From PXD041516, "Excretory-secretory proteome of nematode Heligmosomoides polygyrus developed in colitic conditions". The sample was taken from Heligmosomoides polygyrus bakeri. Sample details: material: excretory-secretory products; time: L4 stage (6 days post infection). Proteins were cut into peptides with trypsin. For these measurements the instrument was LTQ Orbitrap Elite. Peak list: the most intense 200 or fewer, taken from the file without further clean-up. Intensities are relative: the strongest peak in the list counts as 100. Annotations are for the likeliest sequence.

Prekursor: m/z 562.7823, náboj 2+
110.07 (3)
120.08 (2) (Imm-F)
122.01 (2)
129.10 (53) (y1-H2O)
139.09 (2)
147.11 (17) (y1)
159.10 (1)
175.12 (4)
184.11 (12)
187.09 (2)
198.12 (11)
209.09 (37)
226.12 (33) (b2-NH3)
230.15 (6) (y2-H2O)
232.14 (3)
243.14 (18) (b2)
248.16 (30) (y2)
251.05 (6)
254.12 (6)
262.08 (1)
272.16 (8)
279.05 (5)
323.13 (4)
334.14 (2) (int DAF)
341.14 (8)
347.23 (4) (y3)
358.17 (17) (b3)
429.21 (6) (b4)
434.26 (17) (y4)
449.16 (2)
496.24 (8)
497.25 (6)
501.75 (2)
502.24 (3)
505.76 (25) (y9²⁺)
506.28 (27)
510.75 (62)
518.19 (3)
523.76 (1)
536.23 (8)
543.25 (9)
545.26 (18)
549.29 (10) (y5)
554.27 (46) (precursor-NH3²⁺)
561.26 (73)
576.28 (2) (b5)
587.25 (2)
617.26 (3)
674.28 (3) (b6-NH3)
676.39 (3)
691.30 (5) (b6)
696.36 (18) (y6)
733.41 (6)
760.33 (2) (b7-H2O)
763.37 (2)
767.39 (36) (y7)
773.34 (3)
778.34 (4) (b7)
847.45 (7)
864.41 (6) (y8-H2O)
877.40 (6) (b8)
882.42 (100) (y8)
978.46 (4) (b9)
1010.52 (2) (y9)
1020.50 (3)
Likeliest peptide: NKDAFDSVTK
Probability correct: 0.99
Other possibilities: none
PTMs: none
Formula: C48H77N13O18
Theoretical neutral mass: 1123.5510 Da
Precursor error: -0.8 ppm
Share of listed intensity explained: 56%
Backbone bonds with an ion: 9 of 9
Protein: Lipocln_cytosolic_FA-bd_dom domain-containing protein (HPBE_LOCUS2294, A0A183F801)
Residues: 42-51
Observed mass: 1123.550 Da
Stretches of unproven order: none